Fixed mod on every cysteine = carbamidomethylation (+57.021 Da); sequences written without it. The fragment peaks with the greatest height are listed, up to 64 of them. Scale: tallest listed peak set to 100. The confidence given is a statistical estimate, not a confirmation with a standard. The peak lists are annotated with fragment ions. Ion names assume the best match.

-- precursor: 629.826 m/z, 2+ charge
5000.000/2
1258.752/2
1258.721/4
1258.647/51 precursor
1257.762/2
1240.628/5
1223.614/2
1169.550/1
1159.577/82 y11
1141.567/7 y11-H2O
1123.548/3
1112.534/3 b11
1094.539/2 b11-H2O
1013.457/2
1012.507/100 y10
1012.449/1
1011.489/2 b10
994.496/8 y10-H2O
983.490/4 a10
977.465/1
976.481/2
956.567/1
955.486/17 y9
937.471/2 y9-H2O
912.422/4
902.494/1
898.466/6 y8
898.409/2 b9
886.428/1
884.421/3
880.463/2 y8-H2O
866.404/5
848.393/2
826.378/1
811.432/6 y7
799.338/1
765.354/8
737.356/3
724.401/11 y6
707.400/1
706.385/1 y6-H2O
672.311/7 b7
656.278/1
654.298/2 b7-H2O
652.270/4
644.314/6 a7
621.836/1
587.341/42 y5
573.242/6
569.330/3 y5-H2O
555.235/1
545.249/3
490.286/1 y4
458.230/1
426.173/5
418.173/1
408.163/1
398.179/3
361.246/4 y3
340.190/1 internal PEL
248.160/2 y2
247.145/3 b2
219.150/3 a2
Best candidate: VFGGSSHPELTK, secure, 99%
Elemental formula: C56H87N15O18
Theoretical neutral mass: 1257.6354 Da
Cleavages seen: 11 of 11
Precursor neutral mass: 1257.637 Da

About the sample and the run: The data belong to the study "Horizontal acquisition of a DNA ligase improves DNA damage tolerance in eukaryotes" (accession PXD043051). This one is from Adineta vaga. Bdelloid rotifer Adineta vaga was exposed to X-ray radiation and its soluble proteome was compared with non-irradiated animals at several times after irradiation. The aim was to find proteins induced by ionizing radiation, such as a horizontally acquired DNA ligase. Sample details: material: whole animal soluble protein extract. Peptides were generated by digestion with trypsin. The spectra were recorded on timsTOF Pro.